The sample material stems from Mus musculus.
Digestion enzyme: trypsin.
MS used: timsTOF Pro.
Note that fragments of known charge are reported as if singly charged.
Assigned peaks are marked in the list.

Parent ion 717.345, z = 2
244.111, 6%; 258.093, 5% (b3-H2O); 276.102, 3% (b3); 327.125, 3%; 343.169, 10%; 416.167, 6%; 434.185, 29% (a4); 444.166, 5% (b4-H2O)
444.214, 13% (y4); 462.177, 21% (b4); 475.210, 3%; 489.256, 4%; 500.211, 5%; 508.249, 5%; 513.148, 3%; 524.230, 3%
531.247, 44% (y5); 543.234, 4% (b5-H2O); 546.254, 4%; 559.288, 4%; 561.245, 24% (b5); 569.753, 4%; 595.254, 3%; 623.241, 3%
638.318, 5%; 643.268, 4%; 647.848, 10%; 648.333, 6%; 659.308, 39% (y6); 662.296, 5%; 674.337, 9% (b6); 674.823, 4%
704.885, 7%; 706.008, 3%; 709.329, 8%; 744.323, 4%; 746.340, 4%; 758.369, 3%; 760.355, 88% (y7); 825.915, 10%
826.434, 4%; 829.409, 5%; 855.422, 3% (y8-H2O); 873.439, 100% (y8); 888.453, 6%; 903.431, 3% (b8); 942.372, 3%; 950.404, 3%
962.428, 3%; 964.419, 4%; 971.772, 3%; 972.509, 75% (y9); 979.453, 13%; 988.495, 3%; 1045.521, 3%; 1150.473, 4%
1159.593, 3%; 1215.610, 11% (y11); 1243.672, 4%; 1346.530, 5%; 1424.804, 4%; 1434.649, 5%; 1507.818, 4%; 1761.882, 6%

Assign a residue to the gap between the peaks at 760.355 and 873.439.
The match is leucine or isoleucine (L/I): gap 113.084, residue mass 113.084.

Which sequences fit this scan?
#1 SMGWVLTQSPDGR	99%

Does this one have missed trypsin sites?
There are none.

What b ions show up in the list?
b3, b4, b5, b6 and b8.